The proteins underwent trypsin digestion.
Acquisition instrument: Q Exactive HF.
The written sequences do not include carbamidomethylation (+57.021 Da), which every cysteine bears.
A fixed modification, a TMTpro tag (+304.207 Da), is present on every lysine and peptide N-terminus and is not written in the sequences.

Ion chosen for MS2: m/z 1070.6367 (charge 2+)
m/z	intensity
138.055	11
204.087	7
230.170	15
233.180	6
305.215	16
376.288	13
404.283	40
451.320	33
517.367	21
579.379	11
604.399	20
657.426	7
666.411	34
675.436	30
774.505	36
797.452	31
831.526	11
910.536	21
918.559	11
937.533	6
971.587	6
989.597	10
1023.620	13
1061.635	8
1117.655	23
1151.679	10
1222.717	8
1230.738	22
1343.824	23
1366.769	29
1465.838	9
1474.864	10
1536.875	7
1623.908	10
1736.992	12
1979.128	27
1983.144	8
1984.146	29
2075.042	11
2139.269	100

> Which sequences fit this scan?
  VLSAVGSAQLLMSQK: 0.99

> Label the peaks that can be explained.
- y_1, 451.320
- y_2, 579.379
- y_3, 666.411
- y_4, 797.452
- y_5, 910.536
- y_6, 1023.620
- y_7, 1151.679
- y_8, 1222.717
- y_10, 1366.769
- y_11, 1465.838
- y_12, 1536.875
- y_13, 1623.908
- y_14, 1736.992
- b_1, 404.283
- b_2, 517.367
- b_3, 604.399
- b_4, 675.436
- b_5, 774.505
- b_6, 831.526
- b_7, 918.559
- b_8, 989.597
- b_9, 1117.655
- b_10, 1230.738
- b_11, 1343.824
- b_12, 1474.864
- b_4-H2O, 657.426
- b_8-H2O, 971.587
- a_1, 376.288
- precursor-H2O++, 1061.635
- intact tag, 305.215

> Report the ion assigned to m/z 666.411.
The annotation at m/z 666.411 is y_3, which stands for the last 3 residues (SQK), charge 1+.

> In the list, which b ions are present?
b1, b2, b3, b4, b5, b6, b7, b8, b9, b10, b11 and b12.